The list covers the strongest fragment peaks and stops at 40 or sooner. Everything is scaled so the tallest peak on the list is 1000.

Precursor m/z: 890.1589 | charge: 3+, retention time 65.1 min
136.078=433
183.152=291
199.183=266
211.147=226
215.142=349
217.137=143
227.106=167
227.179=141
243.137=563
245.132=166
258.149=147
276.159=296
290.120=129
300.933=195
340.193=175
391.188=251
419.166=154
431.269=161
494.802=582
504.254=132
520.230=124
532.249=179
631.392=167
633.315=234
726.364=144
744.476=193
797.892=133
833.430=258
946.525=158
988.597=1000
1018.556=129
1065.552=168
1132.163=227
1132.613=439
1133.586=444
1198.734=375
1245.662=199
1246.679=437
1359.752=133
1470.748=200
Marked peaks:
| m/z | ion |
|---|---|
| 431.269 | y4 |
| 631.392 | y6 +SI |
| 744.476 | y7 +L |
| 988.597 | y9 +PF |
| 494.802 | y9^2+ |
| 1198.734 | y11 +PL |
| 243.137 | b2 +EL |
| 1470.748 | b13 |
| 258.149 | y2-NH3 |
| 215.142 | a2 |
| 340.193 | internal PEL |
| 136.078 | imm(Y) |
Proposed peptides:
  ELYPAGYHVTPELPLPFLSIGVQK - 60%

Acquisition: Experimental condition: material: bacterial cells; medium: meat simulation medium; time: exponential growth phase. Digestion enzyme: trypsin. Data were collected with HCD fragmentation on Q Exactive HF-X.